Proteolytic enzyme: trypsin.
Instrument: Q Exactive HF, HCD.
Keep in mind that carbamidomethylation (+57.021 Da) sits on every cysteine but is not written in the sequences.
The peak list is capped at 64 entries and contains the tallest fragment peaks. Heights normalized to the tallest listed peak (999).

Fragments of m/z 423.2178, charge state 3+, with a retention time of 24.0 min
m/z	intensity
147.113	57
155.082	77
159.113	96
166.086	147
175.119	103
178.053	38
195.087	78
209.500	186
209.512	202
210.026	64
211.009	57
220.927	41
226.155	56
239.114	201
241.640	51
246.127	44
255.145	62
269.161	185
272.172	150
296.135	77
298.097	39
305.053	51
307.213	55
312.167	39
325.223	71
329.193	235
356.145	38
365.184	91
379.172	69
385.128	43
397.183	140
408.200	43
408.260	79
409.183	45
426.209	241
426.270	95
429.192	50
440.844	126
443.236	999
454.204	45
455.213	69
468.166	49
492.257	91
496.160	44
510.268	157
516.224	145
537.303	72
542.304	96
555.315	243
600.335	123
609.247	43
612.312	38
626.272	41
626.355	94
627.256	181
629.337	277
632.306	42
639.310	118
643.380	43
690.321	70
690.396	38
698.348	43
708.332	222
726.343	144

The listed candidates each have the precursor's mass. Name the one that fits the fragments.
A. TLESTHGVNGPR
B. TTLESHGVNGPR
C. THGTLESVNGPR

THGTLESVNGPR (C).

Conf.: almost certain
What each peak is: 155.082 is internal-GP | 175.119 is y1 | 195.087 is internal-HG | 239.114 is b2 | 255.145 is y2-NH3 | 272.172 is y2 | 296.135 is b3 | 312.167 is y3-NH3 | 329.193 is y3 | 379.172 is b4-H2O | 397.183 is b4 | 426.209 is y4-NH3 | 443.236 is y4 | 492.257 is b5-H2O | 510.268 is b5 | 542.304 is y5 | 612.312 is y6-NH3 | 629.337 is y6 | 639.310 is b6 | 698.348 is a7 | 708.332 is b7-H2O | 726.343 is b7